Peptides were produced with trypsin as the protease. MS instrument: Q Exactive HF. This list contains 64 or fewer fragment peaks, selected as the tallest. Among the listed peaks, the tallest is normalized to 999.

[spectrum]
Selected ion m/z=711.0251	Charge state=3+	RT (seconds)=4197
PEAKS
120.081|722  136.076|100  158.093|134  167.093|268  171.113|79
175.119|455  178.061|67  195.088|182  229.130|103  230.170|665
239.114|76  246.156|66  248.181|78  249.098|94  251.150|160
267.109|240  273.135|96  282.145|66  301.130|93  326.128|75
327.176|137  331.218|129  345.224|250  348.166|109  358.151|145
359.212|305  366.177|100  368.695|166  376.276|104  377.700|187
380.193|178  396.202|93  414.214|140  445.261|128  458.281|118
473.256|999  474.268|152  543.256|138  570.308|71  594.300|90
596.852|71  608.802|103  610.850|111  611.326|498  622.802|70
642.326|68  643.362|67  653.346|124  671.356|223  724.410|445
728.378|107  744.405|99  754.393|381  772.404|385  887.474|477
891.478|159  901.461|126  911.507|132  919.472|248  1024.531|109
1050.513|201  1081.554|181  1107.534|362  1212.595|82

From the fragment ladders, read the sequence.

The precursor m/z of 711.0251 at charge 3+ translates to a neutral mass of 2130.053 Da.

The y ions, taken from the C-terminus, build up from water plus a proton (19.018):
y1 175.119: +156.101 = R
y2 246.156: +71.037 = A
y3 345.224: +99.068 = V
y4 474.268: +129.044 = E
y5 611.326: +137.058 = H
y6 724.410: +113.084 = L/I
y7 887.474: +163.064 = Y
y8 1024.531: +137.057 = H
y9 1081.554: +57.023 = G
y10 1212.595: +131.041 = M
Spacing between the final y ion and MH+: 918.47 = an open gap

b ladder as read from the N-terminus, with a proton (1.007) as the base:
b1 359.212: +358.205 = E with the terminal +229.16
b2 473.256: +114.044 = N
b3 570.308: +97.052 = P
b4 671.356: +101.048 = T
b5 772.404: +101.048 = T
b6 919.472: +147.068 = F
b7 1050.513: +131.041 = M
b8 1107.534: +57.021 = G

Peptide: (+229.16)-ENPTTFMGHYLHEVAR | calculated mass: 2130.052 Da. The mass differences alone cannot distinguish L from I.

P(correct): 99%
Identified fragments:
120.08: imm F
136.08: imm Y
158.09: y1-NH3
167.09: int GH-CO
171.11: int VA
175.12: y1
195.09: int GH
229.13: y2-NH3
230.17: intact tag
239.11: int HE-CO
246.16: y2
249.10: int HE-H2O
251.15: int LH
267.11: int HE
273.14: int HY-CO
301.13: int HY
326.13: int MGH
331.22: a1
345.22: y3
348.17: int HEV-H2O
358.15: int GHY
359.21: b1
366.18: int HEV
380.19: int LHE
414.21: int HYL
445.26: a2
473.26: b2
474.27: y4
543.26: int YLHE
570.31: b3
594.30: y5-NH3
611.33: y5
622.80: b9^2+
643.36: a4
653.35: b4-H2O
671.36: b4
724.41: y6
744.41: a5
754.39: b5-H2O
772.40: b5
887.47: y7
891.48: a6
901.46: b6-H2O
919.47: b6
1024.53: y8
1050.51: b7
1081.55: y9
1107.53: b8
1212.60: y10